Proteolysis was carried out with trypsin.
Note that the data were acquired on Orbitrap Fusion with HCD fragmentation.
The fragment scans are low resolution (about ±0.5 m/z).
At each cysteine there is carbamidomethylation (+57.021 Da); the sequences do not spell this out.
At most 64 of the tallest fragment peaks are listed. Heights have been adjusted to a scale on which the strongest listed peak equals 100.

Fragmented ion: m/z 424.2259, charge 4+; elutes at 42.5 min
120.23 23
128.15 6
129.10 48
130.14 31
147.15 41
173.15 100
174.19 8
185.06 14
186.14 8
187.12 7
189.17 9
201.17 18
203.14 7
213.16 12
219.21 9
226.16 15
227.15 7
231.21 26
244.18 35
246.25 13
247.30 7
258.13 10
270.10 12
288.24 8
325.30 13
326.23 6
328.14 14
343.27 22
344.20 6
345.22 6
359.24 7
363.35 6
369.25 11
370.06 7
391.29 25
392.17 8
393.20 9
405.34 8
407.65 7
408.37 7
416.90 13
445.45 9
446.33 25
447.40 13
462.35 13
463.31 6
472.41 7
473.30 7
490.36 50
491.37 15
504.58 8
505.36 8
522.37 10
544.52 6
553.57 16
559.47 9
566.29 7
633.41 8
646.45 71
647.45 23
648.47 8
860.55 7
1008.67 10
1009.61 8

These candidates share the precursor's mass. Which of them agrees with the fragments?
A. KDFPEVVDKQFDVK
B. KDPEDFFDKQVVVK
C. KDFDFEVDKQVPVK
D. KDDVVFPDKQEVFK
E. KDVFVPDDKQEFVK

E
b and y ions that find a matching peak: 7 for A, 8 for B, 7 for C, 9 for D and 14 for E.

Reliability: 0.99
Ions assigned:
120.23,imm(F)
129.10,y1-H2O
147.15,y1
226.16,b2-H2O
244.18,b2
246.25,y2
325.30,b3-H2O
343.27,b3
369.25,y9+++
393.20,y3
462.35,a4
472.41,b4-H2O
473.30,b4-NH3
490.36,b4
491.37,b4 iso1
522.37,y4
544.52,y9-H2O++
553.57,y9++
633.41,y5-NH3
1008.67,y8
1009.61,y8 iso1